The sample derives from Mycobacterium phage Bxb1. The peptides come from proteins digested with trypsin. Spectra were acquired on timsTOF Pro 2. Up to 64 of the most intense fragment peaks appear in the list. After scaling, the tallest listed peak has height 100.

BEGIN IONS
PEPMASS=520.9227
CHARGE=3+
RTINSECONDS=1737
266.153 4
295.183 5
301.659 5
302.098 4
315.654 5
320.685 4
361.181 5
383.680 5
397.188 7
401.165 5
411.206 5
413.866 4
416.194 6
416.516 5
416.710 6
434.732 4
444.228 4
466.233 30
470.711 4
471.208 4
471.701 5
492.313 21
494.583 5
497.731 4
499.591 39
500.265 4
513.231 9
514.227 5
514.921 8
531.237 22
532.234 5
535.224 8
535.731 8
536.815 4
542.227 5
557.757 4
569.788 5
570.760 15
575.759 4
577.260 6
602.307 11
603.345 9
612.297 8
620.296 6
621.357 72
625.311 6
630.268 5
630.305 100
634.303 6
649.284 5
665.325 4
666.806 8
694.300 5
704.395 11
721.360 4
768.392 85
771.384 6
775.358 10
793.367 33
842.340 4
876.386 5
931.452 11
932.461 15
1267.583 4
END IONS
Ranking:
- TKEGDVYM[Oxidation]EVVFK (prob. 0.99)
PTMs: oxidation on M8 | Precursor mass error: -5.0 ppm | Cleavages seen: 6 of 12 | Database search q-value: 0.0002 | Protein match: Minor tail protein (25, Q9B096) | Position in protein: 117-129 | Order taken from the database: T1-D5, F12-K13
Labelled peaks:
- 492.31: y4
- 621.36: y5
- 768.39: y6
- 931.45: y7
- 466.23: y7²⁺
- 531.24: b5
- 630.31: b6
- 315.65: b6²⁺
- 793.37: b7
- 397.19: b7²⁺
- 470.71: b8²⁺
- 535.22: b9²⁺
- 1267.58: b11
- 603.35: y5-H2O
- 704.40: y6-CH4SO
- 721.36: y12-H2O²⁺
- 513.23: b5-H2O
- 612.30: b6-H2O
- 775.36: b7-H2O
- 575.76: b10-H2O²⁺
- 602.31: a6
- 499.59: p-CH4SO³⁺
- 514.92: p-H2O³⁺
- 302.10: internal EGD
- 401.17: internal EGDV